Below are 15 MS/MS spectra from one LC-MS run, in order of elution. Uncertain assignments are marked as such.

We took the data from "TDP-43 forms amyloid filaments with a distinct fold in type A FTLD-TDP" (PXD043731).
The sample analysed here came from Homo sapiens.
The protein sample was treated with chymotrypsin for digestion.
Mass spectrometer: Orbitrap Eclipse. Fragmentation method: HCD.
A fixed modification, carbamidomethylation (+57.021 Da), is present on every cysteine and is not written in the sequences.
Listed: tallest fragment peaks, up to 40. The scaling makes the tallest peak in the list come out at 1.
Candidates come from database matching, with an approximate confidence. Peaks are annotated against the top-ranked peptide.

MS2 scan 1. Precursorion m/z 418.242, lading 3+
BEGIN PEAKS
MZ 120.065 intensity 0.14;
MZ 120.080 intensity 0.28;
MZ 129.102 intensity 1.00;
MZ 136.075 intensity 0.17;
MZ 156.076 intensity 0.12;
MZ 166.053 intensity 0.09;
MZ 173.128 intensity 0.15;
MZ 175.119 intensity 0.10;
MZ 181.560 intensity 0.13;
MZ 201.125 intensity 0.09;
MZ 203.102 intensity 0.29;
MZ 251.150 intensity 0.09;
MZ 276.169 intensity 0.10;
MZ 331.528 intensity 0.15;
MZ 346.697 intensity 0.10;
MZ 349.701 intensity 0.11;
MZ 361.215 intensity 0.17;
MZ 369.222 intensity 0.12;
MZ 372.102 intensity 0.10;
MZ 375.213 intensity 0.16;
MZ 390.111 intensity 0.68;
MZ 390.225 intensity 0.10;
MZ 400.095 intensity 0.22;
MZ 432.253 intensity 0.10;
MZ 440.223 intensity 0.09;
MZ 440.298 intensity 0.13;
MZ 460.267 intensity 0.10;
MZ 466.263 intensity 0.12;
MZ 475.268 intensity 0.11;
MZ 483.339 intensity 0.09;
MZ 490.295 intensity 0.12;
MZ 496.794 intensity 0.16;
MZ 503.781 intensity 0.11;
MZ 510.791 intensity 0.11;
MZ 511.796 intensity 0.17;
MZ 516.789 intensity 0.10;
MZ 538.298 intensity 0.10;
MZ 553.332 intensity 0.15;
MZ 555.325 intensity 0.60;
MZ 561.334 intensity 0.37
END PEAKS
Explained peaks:
mz,ion
120.07,y1
120.08,b2-17^2
346.70,b6^2
349.70,y6^2
440.30,b4
460.27,b8^2
490.30,y4
510.79,b9^2
538.30,b5-17
555.33,b5
561.33,y5
Likeliest peptide: RVLADHARTIT
Est. probability: 99%

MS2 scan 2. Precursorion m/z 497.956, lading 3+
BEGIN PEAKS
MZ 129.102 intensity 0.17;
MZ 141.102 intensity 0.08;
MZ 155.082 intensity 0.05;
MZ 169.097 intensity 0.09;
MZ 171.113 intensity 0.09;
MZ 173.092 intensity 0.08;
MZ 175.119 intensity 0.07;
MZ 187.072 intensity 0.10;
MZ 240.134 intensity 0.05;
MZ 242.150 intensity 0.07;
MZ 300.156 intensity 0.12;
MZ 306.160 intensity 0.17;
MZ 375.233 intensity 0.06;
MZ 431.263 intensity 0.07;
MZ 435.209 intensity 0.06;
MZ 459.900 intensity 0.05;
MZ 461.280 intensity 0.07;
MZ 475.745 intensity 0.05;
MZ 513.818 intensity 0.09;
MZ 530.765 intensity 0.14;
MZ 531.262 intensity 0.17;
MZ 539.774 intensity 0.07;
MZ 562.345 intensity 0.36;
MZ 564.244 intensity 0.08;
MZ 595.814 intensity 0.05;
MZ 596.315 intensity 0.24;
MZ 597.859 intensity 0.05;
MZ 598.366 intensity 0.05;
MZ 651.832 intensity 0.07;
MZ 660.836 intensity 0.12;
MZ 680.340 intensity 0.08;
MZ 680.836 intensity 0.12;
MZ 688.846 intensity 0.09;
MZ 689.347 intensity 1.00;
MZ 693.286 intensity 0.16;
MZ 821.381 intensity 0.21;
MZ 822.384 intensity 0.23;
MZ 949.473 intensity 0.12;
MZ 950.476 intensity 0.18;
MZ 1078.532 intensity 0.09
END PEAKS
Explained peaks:
mz,ion
173.09,a2
431.26,y13^3
513.82,y10^2
562.35,y11^2
597.86,y12^2
598.37,y12^2 13C
Likeliest peptide: EAPAPPKAEAKAKAL
Est. probability: 60%

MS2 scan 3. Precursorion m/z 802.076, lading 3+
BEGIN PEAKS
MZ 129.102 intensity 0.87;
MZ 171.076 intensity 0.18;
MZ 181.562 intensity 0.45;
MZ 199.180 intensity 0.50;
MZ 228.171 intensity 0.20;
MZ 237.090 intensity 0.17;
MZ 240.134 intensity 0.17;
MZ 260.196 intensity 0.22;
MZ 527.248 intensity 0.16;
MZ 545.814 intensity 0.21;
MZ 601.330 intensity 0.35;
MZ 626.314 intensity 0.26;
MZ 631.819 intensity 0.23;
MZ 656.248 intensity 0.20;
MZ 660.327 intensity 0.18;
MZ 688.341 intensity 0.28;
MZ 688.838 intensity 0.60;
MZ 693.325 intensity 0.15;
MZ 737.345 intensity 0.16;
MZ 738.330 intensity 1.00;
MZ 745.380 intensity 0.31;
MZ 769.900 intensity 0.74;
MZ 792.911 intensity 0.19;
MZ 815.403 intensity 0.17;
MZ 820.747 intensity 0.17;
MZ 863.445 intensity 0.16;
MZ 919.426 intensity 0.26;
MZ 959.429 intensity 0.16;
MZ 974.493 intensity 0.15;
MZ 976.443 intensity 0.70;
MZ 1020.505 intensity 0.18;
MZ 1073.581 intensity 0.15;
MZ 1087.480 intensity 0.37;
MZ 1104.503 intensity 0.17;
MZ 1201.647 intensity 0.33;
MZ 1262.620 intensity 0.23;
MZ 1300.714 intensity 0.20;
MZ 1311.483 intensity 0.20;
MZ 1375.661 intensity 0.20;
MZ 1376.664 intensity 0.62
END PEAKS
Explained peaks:
mz,ion
228.17,b2
237.09,y2
601.33,b12^2
688.34,y20^3
693.33,y6
919.43,y8
959.43,y9-17
976.44,y9
1073.58,b11
1087.48,y10-17
1104.50,y10
1201.65,b12
1300.71,b13
Likeliest peptide: VKNTSKGTVTGQVQGPEDKVNSM
Est. probability: 90%

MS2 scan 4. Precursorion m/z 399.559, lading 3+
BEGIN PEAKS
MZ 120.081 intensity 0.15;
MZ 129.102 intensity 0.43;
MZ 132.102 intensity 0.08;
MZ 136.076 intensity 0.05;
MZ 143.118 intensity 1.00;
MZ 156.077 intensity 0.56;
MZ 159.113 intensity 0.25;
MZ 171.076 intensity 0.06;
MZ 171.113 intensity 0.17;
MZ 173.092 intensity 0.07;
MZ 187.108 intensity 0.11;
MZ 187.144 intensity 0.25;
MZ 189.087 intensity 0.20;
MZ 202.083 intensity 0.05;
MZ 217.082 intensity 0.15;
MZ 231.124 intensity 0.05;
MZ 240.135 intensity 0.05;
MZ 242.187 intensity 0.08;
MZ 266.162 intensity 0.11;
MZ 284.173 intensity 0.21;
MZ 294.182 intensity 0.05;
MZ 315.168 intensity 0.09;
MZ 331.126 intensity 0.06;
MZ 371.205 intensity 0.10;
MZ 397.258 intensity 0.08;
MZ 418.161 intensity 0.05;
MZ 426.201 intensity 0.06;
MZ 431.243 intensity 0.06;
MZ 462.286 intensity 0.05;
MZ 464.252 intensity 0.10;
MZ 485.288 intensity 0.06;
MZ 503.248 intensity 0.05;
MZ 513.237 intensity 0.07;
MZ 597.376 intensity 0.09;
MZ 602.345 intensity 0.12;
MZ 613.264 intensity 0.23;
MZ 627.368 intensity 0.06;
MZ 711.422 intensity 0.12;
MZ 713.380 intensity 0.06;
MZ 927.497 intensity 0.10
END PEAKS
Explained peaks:
mz,ion
143.12,a2
156.08,y1
159.11,int. VS-28
171.11,b2
187.11,int. VS
189.09,int. SE-28
202.08,int. NS
217.08,int. SE
242.19,a3
266.16,y2-18
284.17,y2
315.17,int. NSL
331.13,int. SEN
397.26,y3
418.16,int. SENS
464.25,y8^2
597.38,y5
711.42,y6
927.50,y8
Likeliest peptide: GIVSENSLIKH
Est. probability: 99%

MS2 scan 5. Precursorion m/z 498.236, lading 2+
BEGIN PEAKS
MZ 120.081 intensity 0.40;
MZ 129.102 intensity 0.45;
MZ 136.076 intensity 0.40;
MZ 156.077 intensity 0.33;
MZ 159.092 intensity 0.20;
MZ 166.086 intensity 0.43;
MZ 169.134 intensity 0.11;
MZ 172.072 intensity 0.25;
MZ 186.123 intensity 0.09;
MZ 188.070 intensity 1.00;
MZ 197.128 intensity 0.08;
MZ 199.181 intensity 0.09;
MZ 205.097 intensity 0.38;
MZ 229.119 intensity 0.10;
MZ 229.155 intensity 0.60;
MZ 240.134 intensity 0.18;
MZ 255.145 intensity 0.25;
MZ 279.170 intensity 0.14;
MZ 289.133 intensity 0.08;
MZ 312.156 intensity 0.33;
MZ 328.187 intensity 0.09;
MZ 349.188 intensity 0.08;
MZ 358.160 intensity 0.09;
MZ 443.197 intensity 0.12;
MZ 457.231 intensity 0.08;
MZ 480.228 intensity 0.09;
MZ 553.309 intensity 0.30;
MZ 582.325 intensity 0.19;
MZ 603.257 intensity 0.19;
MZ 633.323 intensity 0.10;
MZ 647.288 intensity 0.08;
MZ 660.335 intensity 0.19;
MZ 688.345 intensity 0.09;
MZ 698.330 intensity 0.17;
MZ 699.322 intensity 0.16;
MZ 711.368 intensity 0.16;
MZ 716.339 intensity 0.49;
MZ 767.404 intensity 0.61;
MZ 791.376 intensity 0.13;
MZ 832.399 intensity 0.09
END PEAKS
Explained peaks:
mz,ion
136.08,imm(Y)
159.09,imm(W)
205.10,y1
349.19,b3
647.29,y5
660.34,b6
791.38,b7
832.40,y7
Likeliest peptide: YGKPVDMW
Est. probability: 80%

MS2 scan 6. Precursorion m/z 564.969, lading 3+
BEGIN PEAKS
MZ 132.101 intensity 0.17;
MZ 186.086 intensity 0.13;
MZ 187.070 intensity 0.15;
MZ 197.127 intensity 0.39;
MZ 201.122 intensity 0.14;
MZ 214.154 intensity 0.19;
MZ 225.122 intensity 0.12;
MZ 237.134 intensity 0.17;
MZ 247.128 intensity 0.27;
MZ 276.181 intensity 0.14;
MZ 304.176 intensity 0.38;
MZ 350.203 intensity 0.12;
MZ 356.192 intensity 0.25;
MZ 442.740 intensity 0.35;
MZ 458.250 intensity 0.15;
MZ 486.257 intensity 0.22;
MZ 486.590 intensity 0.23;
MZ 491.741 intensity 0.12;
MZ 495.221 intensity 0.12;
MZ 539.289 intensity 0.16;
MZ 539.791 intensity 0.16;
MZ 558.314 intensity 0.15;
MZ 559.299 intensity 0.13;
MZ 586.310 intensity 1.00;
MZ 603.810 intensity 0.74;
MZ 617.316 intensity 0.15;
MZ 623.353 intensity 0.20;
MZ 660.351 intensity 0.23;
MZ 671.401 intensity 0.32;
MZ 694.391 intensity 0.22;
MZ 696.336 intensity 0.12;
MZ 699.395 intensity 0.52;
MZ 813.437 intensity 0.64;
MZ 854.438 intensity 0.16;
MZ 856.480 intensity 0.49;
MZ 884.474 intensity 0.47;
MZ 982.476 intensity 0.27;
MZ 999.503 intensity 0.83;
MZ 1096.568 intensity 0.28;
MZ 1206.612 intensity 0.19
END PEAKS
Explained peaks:
mz,ion
201.12,y2-18
214.15,a2
225.12,b2-17
356.19,y3
491.74,y9^2
495.22,int. DEIH
539.29,b10-18^2
539.79,b10-18^2 13C
559.30,prec-17^3
603.81,b11-18^2
623.35,b5-17
660.35,b12-18^2
694.39,b6-17
982.48,y9
1206.61,b11-18
Likeliest peptide: QLEIRAPTADEIHVT
Est. probability: 60%

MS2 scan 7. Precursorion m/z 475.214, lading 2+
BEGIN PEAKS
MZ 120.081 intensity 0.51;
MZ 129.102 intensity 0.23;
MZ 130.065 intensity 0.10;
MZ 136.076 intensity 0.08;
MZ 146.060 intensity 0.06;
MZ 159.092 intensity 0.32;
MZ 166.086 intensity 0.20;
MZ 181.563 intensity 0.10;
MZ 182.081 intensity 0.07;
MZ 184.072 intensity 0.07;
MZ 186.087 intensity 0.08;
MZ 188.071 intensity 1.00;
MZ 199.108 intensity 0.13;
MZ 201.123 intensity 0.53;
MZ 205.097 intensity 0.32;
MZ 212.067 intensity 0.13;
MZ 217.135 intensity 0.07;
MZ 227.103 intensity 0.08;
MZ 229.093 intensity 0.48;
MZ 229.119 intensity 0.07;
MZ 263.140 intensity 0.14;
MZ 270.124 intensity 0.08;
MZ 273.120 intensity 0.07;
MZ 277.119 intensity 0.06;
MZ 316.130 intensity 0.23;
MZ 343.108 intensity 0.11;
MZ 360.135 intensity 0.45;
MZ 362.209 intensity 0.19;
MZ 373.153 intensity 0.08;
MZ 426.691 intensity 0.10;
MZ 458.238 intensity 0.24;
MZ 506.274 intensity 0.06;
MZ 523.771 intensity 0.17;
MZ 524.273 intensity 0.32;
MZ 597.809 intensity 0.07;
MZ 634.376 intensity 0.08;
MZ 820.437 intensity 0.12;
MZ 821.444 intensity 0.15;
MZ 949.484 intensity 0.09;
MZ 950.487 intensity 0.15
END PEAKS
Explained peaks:
mz,ion
159.09,imm(W)
205.10,y1
212.07,b2-17
229.09,b2
273.12,int. SGQ
316.13,y2-17
343.11,b3-17
360.14,b3
373.15,y3-17
Likeliest peptide: NNMLSGQW
Est. probability: 55%

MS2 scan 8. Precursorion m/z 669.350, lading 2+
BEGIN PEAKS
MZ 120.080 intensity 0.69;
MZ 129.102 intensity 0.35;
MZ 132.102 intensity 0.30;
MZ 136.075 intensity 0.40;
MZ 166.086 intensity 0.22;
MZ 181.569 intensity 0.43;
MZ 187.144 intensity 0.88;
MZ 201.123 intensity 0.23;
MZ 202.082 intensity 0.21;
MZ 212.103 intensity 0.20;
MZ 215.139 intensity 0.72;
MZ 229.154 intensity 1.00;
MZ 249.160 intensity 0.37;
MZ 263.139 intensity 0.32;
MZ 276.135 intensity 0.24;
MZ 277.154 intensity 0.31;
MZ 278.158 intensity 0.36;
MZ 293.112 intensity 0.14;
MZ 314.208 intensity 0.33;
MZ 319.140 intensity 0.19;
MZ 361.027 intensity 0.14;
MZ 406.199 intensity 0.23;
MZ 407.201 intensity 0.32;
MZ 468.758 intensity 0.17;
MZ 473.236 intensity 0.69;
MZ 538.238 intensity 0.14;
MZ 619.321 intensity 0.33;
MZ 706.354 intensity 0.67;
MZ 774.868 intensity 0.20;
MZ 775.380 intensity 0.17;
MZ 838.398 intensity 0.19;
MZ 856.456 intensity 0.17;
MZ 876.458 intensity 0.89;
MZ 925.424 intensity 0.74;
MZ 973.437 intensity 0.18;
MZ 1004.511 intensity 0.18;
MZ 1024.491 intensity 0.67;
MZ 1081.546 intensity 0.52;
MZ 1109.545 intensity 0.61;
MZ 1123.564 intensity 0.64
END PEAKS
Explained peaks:
mz,ion
132.10,y1
187.14,a2
215.14,b2
229.15,y2
314.21,b3
838.40,y9
925.42,y10
1024.49,y11
1081.55,a12
1109.55,b12
1123.56,y12
Likeliest peptide: TIVVSATASDAAPL with a sodium ion in place of a proton (+21.982 Da) (unlocalised)
Est. probability: 40%

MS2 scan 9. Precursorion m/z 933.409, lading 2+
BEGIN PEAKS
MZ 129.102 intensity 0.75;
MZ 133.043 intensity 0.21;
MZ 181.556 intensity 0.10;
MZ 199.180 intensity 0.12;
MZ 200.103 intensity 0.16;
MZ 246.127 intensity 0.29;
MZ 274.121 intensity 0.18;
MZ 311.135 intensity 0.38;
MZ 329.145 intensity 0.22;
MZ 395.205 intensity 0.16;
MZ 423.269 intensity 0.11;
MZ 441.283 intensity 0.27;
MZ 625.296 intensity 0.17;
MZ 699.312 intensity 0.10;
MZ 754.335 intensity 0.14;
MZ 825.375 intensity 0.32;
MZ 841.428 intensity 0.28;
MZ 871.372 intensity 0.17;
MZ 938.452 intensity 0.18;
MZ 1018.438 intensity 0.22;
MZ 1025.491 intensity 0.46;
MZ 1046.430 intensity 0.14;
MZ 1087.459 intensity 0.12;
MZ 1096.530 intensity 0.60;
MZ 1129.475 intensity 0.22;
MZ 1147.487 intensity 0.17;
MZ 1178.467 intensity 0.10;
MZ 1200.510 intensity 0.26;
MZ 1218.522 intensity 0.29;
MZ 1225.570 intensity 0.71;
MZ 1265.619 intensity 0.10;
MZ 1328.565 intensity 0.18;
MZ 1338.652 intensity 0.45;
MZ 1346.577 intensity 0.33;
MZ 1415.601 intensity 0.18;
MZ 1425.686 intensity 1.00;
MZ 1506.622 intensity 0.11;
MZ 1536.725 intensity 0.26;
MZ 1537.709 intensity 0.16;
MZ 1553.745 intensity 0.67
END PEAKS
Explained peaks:
mz,ion
133.04,imm(C(cam))
311.14,b3-18
329.15,b3
1018.44,a9
1046.43,b9
1129.48,b10-18
1147.49,b10
1200.51,b11-18
1218.52,b11
1328.57,b12-18
1346.58,b12
1506.62,b13
Likeliest peptide: EAQFGDFHNTAQCIID
Est. probability: 90%

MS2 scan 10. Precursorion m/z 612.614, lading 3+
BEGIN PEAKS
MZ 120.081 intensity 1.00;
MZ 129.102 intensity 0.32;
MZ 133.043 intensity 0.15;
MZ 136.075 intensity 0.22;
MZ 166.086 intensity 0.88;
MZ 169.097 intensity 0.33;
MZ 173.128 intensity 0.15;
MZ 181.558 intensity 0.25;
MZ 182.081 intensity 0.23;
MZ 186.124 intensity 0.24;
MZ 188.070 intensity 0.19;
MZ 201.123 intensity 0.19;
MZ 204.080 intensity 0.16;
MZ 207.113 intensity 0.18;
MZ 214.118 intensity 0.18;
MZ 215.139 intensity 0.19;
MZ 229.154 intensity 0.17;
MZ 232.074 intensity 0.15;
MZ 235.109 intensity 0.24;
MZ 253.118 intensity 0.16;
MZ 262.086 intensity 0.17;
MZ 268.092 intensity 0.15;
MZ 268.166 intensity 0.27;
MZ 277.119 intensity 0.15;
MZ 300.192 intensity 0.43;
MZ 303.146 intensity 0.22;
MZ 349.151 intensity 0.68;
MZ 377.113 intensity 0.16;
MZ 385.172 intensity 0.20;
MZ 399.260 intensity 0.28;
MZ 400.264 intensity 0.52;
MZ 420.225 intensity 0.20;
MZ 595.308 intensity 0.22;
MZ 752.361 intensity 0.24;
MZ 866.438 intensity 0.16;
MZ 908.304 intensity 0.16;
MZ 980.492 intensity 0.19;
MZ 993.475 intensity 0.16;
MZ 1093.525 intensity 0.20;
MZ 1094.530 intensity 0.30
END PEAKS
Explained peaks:
mz,ion
120.08,imm(F)
133.04,imm(C(cam))
166.09,y1
235.11,y2-18
253.12,y2
377.11,int. TCD
752.36,b7
1093.53,b10
1094.53,b10 13C
Likeliest peptide: STPHSIEINNITCDSF selected as M+1
Est. probability: 85%

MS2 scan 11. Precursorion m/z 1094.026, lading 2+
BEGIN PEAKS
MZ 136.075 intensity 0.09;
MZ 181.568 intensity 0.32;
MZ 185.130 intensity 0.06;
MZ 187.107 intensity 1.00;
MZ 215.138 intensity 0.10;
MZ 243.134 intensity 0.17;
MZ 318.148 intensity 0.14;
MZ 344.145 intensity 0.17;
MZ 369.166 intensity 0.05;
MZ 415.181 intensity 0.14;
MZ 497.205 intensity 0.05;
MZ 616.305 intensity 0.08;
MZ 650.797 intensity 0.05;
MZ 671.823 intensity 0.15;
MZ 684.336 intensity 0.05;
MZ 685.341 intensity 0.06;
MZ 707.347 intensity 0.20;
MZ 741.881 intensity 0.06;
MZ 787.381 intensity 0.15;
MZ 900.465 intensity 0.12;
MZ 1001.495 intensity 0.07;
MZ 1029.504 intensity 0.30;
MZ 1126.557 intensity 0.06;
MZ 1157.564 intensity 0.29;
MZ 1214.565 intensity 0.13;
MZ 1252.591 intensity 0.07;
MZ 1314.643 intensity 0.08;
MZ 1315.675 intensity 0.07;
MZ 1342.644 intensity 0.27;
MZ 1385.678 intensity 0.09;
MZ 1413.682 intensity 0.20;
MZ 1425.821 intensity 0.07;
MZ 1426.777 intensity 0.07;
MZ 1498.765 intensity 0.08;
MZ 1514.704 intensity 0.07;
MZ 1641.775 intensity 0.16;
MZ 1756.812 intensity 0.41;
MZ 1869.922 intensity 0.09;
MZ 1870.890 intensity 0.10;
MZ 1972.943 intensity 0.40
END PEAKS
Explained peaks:
mz,ion
185.13,int. AI
187.11,y2
215.14,a2
243.13,b2
318.15,y3
344.15,int. IDD
415.18,int. AIDD
671.82,b11^2
707.35,b12^2
787.38,b6
900.47,b7
1029.50,b8
1157.56,b9
1214.57,b10
1314.64,a11
1342.64,b11
1385.68,a12
1413.68,b12
1641.78,b14
1756.81,b15
1869.92,b16
Likeliest peptide: IEMEQRLEQGQAIDDLMPA
Est. probability: 99%

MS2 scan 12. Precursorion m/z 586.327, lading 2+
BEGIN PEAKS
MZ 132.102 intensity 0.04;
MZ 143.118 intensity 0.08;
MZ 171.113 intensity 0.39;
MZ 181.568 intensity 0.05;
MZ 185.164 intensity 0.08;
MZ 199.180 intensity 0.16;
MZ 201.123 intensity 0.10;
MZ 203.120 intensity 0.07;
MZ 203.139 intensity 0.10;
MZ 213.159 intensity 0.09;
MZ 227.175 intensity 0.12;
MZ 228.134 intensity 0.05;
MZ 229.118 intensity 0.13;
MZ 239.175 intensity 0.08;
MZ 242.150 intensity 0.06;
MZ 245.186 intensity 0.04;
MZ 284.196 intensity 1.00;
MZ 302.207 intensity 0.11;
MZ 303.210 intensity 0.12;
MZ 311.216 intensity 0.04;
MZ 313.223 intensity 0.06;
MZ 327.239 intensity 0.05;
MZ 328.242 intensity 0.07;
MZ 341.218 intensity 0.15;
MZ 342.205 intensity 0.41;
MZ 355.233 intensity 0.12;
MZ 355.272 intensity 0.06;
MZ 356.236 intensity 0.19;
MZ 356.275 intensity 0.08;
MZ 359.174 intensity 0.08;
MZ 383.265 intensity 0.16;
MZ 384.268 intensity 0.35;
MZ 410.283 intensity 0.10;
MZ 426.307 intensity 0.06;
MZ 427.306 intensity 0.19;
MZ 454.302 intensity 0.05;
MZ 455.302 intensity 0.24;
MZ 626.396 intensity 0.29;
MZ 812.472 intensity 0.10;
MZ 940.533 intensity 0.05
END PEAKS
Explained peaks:
mz,ion
132.10,y1
203.12,a2
227.18,y2-18
245.19,y2
359.17,b3
626.40,y6
812.47,y7
940.53,y8
Likeliest peptide: MVQWPGARIL selected as M+1
Est. probability: 90%

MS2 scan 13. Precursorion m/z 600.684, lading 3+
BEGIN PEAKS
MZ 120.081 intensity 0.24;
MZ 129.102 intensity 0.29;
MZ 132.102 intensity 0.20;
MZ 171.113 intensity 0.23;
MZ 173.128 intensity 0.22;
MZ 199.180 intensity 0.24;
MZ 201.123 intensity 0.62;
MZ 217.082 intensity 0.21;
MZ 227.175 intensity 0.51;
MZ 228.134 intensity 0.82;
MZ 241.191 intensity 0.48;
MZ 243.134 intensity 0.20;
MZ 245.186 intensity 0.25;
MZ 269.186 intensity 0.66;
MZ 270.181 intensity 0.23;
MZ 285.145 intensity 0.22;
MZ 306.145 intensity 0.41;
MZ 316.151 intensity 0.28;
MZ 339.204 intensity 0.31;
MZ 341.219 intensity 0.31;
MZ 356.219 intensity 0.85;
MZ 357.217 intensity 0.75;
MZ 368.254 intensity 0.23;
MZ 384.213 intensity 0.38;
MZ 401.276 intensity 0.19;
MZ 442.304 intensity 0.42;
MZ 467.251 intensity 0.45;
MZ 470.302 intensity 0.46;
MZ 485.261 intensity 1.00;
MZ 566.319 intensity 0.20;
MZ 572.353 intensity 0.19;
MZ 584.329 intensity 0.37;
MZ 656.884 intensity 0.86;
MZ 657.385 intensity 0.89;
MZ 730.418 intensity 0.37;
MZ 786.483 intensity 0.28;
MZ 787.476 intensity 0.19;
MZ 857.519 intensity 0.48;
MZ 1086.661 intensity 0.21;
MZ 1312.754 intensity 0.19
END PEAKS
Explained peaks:
mz,ion
120.08,imm(F)
228.13,b2
270.18,int. GVL
341.22,b3
572.35,y5
656.88,y12^2
657.39,y12^2 13C
730.42,y13^2
786.48,y7
857.52,y8
1086.66,y10
1312.75,y12
Likeliest peptide: INLFPETKATIQGVLR
Est. probability: 90%

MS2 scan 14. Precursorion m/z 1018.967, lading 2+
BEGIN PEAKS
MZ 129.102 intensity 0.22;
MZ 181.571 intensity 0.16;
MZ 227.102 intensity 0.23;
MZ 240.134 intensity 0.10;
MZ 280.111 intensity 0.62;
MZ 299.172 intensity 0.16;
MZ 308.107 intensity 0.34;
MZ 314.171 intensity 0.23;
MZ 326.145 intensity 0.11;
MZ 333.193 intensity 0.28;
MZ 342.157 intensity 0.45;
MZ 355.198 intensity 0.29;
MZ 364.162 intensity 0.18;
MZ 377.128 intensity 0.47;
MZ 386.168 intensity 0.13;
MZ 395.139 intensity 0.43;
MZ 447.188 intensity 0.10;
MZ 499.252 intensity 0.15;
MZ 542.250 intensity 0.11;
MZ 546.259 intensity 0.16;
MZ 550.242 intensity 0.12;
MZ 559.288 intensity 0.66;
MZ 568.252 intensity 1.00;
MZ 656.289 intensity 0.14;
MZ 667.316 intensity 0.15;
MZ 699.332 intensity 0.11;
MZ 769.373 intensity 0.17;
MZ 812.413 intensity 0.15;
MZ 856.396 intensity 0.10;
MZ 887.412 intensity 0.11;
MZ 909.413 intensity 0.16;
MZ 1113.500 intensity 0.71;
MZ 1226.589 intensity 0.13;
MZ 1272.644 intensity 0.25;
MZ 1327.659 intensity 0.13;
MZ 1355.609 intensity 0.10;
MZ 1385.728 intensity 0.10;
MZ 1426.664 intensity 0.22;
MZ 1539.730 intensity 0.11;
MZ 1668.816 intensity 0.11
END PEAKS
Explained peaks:
mz,ion
280.11,a2
308.11,b2
333.19,y2
355.20,int. PEK
377.13,b3-18
395.14,b3
542.25,int. PDSLE
559.29,y4
656.29,int. PDSLEN
699.33,y12-17^2
1327.66,y11
Likeliest peptide: CFSIDSPDSLENIPEKW
Est. probability: 90%

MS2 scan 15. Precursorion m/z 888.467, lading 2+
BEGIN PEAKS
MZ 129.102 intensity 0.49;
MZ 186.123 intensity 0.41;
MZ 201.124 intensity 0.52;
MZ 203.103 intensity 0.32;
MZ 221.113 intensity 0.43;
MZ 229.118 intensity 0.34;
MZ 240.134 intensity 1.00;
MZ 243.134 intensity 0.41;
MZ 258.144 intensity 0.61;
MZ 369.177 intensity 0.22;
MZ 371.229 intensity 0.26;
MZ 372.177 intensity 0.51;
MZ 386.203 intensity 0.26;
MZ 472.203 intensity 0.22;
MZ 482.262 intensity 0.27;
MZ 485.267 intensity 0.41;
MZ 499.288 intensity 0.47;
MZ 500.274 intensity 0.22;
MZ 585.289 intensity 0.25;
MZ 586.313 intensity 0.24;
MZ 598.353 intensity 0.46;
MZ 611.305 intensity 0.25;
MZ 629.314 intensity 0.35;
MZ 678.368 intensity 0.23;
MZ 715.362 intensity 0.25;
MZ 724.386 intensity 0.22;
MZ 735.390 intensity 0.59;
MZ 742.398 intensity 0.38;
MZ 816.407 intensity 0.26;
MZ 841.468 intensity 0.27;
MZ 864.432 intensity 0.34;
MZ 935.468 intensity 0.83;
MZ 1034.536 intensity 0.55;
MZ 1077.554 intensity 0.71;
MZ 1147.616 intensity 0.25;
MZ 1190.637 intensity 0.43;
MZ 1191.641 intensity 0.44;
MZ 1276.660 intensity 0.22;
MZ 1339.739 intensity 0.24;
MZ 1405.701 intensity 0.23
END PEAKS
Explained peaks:
mz,ion
186.12,int. GK
201.12,int. SL
203.10,y2-18
221.11,y2
240.13,b3-18
243.13,int. LE
258.14,b3
371.23,b4
372.18,int. LEE
386.20,int. AEGK
482.26,b5-18
500.27,b5
611.31,b6-18
629.31,b6
678.37,y6
724.39,b7-18
735.39,y7
742.40,b7
841.47,b8
864.43,y8
935.47,y9
1034.54,y10
1147.62,y11
1276.66,y12
1339.74,b13
1405.70,y13
Likeliest peptide: GSLLEELVAEGKISETT
Est. probability: 90%